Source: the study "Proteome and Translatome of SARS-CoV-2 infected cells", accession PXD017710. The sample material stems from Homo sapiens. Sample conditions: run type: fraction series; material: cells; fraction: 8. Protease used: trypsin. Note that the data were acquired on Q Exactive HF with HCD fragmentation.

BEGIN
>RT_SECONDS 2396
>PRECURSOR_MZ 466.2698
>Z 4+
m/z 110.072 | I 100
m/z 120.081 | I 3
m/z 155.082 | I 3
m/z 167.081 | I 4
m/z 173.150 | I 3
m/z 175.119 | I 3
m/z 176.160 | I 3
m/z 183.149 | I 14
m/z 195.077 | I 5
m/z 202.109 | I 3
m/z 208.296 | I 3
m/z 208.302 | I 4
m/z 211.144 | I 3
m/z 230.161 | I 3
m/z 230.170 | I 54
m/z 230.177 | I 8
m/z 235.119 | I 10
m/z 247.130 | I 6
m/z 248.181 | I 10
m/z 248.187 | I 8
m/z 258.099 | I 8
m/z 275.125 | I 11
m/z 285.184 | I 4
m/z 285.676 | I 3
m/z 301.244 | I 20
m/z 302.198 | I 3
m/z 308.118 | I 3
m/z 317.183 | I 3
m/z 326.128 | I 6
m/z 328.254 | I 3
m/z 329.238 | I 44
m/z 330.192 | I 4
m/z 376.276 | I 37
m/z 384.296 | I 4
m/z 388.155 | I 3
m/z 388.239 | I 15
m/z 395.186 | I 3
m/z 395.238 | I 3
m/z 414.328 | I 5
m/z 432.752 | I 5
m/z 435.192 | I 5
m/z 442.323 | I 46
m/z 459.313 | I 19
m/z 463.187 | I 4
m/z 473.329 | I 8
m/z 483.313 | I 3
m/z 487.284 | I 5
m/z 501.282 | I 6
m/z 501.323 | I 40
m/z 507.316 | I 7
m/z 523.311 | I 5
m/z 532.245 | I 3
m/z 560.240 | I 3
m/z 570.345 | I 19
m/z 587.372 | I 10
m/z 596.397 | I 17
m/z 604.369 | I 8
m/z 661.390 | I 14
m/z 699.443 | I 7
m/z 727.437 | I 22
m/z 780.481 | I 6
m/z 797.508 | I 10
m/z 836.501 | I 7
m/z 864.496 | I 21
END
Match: (tmt)-VLPGMHHPIQM(ox)K(tmt) (confidence 98%)
Molecular formula: C78[13C]8H142N20[15N]2O19S2 | Precursor error: +1.5 ppm | Share of listed intensity explained: 68% | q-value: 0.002
Matched peaks: {"376.276": "y1 +K(tmt)", "523.311": "y2 +M(ox)", "329.238": "b1 +(tmt)-V", "442.323": "b2 +L", "596.397": "b4 +PG", "727.437": "b5 +M", "864.496": "b6 +H", "432.752": "b6^2", "501.282": "b7^2 +H", "459.313": "y2-CH4SO", "587.372": "y3-CH4SO", "797.508": "y5-CH4SO", "301.244": "a1", "414.328": "a2", "699.443": "a5", "836.501": "a6", "155.082": "int PG", "183.149": "int LP-CO", "211.144": "int LP", "235.119": "int HP", "247.130": "int HH-CO", "275.125": "int HH", "326.128": "int GMH", "463.187": "int GMHH", "560.240": "int PGMHH", "110.072": "immonium H", "230.170": "intact tag"}